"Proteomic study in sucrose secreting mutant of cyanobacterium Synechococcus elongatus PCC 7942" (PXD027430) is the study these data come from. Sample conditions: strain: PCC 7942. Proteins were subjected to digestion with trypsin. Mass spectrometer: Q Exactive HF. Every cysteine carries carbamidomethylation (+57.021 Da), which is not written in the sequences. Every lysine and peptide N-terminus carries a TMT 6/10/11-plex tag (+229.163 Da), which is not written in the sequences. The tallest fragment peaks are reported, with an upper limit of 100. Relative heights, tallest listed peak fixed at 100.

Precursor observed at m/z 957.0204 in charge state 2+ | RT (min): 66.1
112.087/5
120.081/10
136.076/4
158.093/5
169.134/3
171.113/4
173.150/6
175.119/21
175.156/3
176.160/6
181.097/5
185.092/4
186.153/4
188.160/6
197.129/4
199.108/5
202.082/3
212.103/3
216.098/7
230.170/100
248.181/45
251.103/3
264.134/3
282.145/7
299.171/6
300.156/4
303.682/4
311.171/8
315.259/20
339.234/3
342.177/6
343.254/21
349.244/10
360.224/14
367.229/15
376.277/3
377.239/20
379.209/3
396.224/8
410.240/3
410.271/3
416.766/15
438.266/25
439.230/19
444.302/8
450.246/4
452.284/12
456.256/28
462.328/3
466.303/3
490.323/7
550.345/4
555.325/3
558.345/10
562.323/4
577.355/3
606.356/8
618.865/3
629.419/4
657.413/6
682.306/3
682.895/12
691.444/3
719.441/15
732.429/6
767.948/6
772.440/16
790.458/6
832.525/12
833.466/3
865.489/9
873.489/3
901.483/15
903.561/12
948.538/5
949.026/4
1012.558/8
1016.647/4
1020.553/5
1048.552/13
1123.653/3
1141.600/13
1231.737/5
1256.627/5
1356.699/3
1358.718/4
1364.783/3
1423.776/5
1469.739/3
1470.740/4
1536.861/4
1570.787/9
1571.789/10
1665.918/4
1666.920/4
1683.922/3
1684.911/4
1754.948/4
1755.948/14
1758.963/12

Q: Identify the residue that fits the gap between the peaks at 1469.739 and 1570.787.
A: A gap of 101.048 fits threonine (T), residue mass 101.048.

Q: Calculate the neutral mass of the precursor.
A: The calculation (m/z − 1.00728) × 2 returns 1912.026 Da.

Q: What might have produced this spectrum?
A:
  ITNVDEFPVNVPPSR [very strong, 99%]

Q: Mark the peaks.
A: R-NH3 immonium (112.087), F immonium (120.081), y(1)-NH3 (158.093), y(1) (175.119), cleaved tag (230.170), int(PPS-H2O) (264.134), int(PPS) (282.145), int(PVN) (311.171), a(1) (315.259), y(3)-NH3 (342.177), b(1) (343.254), int(PVNV) (410.240), y(4)-NH3 (439.230), b(2) (444.302), y(4) (456.256), y(5) (555.325), b(3) (558.345), a(4) (629.419), b(4) (657.413), b(5) (772.440), y(8) (865.489), a(6) (873.489), b(6) (901.483), y(9) (1012.558), a(7) (1020.553), b(7) (1048.552), y(10) (1141.600), y(11) (1256.627), b(10) (1358.718), y(13) (1469.739), y(13)+i (1470.740), y(14) (1570.787), y(14)+i (1571.789)